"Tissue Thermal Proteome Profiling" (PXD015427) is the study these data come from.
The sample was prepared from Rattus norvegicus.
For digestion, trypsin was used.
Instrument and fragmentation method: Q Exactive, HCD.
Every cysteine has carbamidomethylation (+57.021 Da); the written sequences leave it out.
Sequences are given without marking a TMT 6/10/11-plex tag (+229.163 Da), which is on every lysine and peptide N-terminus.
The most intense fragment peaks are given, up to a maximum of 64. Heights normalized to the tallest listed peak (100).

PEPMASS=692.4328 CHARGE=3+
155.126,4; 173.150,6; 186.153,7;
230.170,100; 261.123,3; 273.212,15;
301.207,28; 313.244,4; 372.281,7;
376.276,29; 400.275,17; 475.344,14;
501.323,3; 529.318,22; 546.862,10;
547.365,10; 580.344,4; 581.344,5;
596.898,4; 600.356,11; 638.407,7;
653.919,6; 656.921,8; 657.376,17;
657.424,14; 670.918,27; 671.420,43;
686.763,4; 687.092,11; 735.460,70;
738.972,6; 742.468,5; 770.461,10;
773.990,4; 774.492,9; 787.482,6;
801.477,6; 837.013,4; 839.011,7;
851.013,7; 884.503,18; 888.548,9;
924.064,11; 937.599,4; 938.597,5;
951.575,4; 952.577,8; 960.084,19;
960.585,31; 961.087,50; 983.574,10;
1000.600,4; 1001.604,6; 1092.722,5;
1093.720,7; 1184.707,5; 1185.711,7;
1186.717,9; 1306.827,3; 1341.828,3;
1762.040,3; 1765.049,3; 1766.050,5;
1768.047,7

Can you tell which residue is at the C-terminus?
K, lysine.

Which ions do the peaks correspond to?
intact tag 230.170; y4 735.460; b9^2 isotope 671.420; y1 376.276; b1 301.207; b9^2 670.918; b3 529.318; b7 884.503; b5 657.376; b2 400.275; a1 273.212; y2 475.344; b4 600.356; b6 770.461; b8 983.574; y5^2 isotope 547.365; y5^2 546.862; y3 638.407; a2 372.281; a6 742.468; y5 1092.722; y10^2 773.990; p-NH3^3 686.763; a3 501.323; int PY 261.123

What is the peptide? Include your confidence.
AVEAGLNVKPYVK
Probability correct: 0.99

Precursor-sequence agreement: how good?
Against the calculated m/z of 692.4326, the error is +0.3 ppm.